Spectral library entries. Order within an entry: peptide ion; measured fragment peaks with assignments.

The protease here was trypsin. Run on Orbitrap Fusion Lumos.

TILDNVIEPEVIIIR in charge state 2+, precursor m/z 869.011
147.113 | 0.105; 159.091 | 0.121; 169.097 | 0.065; 175.119 | 0.172 "y1"; 178.246 | 0.121; 187.144 | 0.292 "a2"; 199.180 | 0.055; 214.118 | 0.117 "internal-NV";
215.139 | 0.191 "b2"; 216.098 | 0.056; 217.134 | 0.079; 226.081 | 0.058; 227.103 | 0.069 "internal-EP"; 229.119 | 0.076 "internal-LD"; 244.093 | 0.135; 245.128 | 0.094;
246.180 | 0.089; 258.091 | 0.070; 258.145 | 0.062; 277.155 | 0.059; 288.202 | 0.089 "y2"; 297.119 | 0.069; 298.141 | 0.058; 315.139 | 0.061;
326.170 | 0.083 "internal-PEV"; 343.160 | 0.169 "internal-LDN"; 371.167 | 0.094; 371.230 | 0.102; 374.171 | 0.171; 383.154 | 0.057; 417.211 | 0.063; 430.303 | 0.081;
442.229 | 0.059 "internal-LDNV"; 473.237 | 0.113; 474.164 | 0.056; 586.321 | 0.055; 591.287 | 0.066; 613.438 | 0.088 "y5"; 649.332 | 0.070; 668.286 | 0.082;
739.321 | 0.105; 751.312 | 0.092; 800.528 | 0.067; 839.531 | 0.824 "y7"; 848.365 | 0.757; 852.414 | 0.107; 853.406 | 0.060; 950.548 | 0.069;
959.420 | 0.070; 963.583 | 0.166; 965.488 | 0.131; 968.576 | 0.351 "y8"; 972.543 | 0.183; 1062.648 | 0.095; 1078.575 | 0.126; 1081.662 | 1.000 "y9";
1180.729 | 0.128 "y10"; 1209.713 | 0.076; 1294.766 | 0.138 "y11"; 1306.652 | 0.080; 1392.754 | 0.061; 1394.777 | 0.060; 1409.795 | 0.211 "y12"; 1522.866 | 0.148
Reliability: very strong

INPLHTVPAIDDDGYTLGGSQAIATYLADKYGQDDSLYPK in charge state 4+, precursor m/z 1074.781
169.097 | 0.102 "internal-PA"; 187.144 | 0.136; 226.155 | 0.106 "y2-H2O"; 228.134 | 0.204 "b2"; 244.165 | 0.642 "y2"; 344.154 | 0.113 "internal-GSQA"; 348.202 | 0.097 "internal-PLH"; 397.206 | 0.165 "internal-PAID";
401.176 | 0.153; 407.229 | 0.224 "y3"; 431.237 | 0.091; 449.247 | 0.128 "internal-PLHT"; 512.234 | 0.116 "internal-PAIDD"; 514.260 | 0.085; 530.306 | 0.251; 548.319 | 0.192 "internal-PLHTV";
575.326 | 0.136 "b5"; 607.341 | 0.165 "y5"; 627.261 | 0.131 "internal-PAIDDD"; 658.362 | 0.204 "b6-H2O"; 662.359 | 0.081; 676.375 | 0.232 "b6"; 684.281 | 0.108; 716.399 | 0.089;
722.363 | 0.155 "y6"; 740.396 | 0.211; 757.432 | 0.623 "b7-H2O"; 775.443 | 0.576 "b7"; 819.356 | 0.119; 849.414 | 0.096; 868.454 | 0.146; 930.385 | 0.163;
943.529 | 0.214 "b9"; 974.457 | 0.098 "y17++"; 981.536 | 0.259; 1022.469 | 0.385 "y9"; 1056.612 | 0.204 "b10"; 1070.468 | 0.119; 1168.498 | 0.116 "y10-NH3"; 1174.574 | 0.098;
1185.527 | 0.440 "y10"; 1256.539 | 0.095; 1287.630 | 0.145 "y24++"; 1313.630 | 0.321 "y11"; 1338.648 | 0.091; 1345.618 | 0.122; 1369.617 | 0.112; 1420.688 | 0.096;
1428.655 | 0.172 "y12"; 1429.641 | 0.130; 1458.709 | 0.560 "b14"; 1499.695 | 0.228 "y13"; 1500.686 | 0.232 "y13 M+1"; 1612.773 | 0.393 "y14"; 1621.776 | 0.150 "b15"; 1704.792 | 0.082 "b16-H2O";
1775.849 | 0.137 "y15"; 1875.860 | 0.138; 1876.883 | 0.280 "y16"; 1947.927 | 0.511 "y17"; 2060.999 | 0.180 "y18"; 2131.040 | 0.201; 2461.171 | 1.000 "y23"; 2574.254 | 0.146 "y24"
Reliability: very strong

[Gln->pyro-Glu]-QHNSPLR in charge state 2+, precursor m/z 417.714
102.055 | 0.079; 104.053 | 0.062; 110.071 | 0.237 "Imm-H"; 120.081 | 0.067; 129.102 | 0.527; 130.086 | 0.295; 133.043 | 0.124; 136.076 | 0.161;
147.113 | 0.465; 155.081 | 0.057; 159.092 | 0.069; 170.060 | 0.580; 171.113 | 0.253; 175.119 | 0.756 "y1"; 176.082 | 0.072; 183.149 | 0.497;
185.092 | 0.104; 187.108 | 0.075; 199.108 | 0.130; 204.134 | 0.233; 211.145 | 0.136; 215.139 | 0.080; 221.104 | 0.393 "a2"; 229.098 | 0.062;
240.135 | 0.067; 243.134 | 0.073; 249.098 | 0.355 "b2"; 258.146 | 0.163; 259.122 | 0.235; 276.156 | 0.096; 287.136 | 0.057; 288.204 | 0.078 "y2";
289.133 | 0.089; 303.178 | 0.072; 307.144 | 0.723; 315.178 | 0.104; 319.144 | 0.073; 346.184 | 0.082; 363.141 | 0.117 "b3"; 368.229 | 0.071 "y3-NH3";
377.113 | 0.080; 377.202 | 0.108; 385.256 | 0.174 "y3"; 390.207 | 0.072; 400.213 | 0.063; 433.266 | 0.211; 436.188 | 0.095; 472.288 | 0.208 "y4";
478.250 | 0.086; 487.298 | 0.085; 519.387 | 0.075; 523.218 | 1.000; 557.281 | 0.058; 569.306 | 0.148 "y5-NH3"; 572.268 | 0.079; 574.328 | 0.064;
586.328 | 0.441 "y5"; 589.296 | 0.074; 618.289 | 0.057; 636.301 | 0.688; 666.329 | 0.070; 672.307 | 0.072; 733.354 | 0.699; 817.401 | 0.125
Reliability: very strong

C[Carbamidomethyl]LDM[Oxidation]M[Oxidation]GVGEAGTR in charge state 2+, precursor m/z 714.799
128.783 | 0.046; 129.102 | 0.159; 133.043 | 0.129 "a1"; 136.076 | 0.086; 144.467 | 0.067; 147.113 | 0.118; 158.093 | 0.072 "y1-NH3"; 175.119 | 0.748 "y1";
178.269 | 0.086; 183.716 | 0.055; 228.134 | 0.148; 229.099 | 0.110; 233.164 | 0.084; 246.126 | 0.901 "a2"; 262.155 | 0.080; 263.070 | 0.151 "internal-DM[Oxidation]";
272.172 | 0.074; 273.120 | 0.182; 299.139 | 0.131; 327.131 | 0.130; 327.204 | 0.083; 333.188 | 0.128 "y3"; 341.219 | 0.175; 358.206 | 0.084;
372.186 | 0.093; 389.148 | 0.214 "b3"; 389.240 | 0.089; 404.223 | 0.390 "y4"; 444.275 | 0.173; 456.244 | 0.114; 477.901 | 0.079; 505.225 | 0.090;
547.237 | 0.286; 560.294 | 0.100; 590.287 | 1.000 "y6"; 689.365 | 0.205 "y7"; 697.437 | 0.179; 698.416 | 0.166; 746.376 | 0.784 "y8"; 829.412 | 0.320 "y9-CH4SO";
830.426 | 0.142; 893.417 | 0.141 "y9"; 912.445 | 0.204; 954.397 | 0.167; 976.439 | 0.168; 977.454 | 0.140; 1027.481 | 0.775; 1091.471 | 0.554 "y11-CH4SO";
1098.535 | 0.134; 1235.566 | 0.126; 1366.364 | 0.120
Reliability: very strong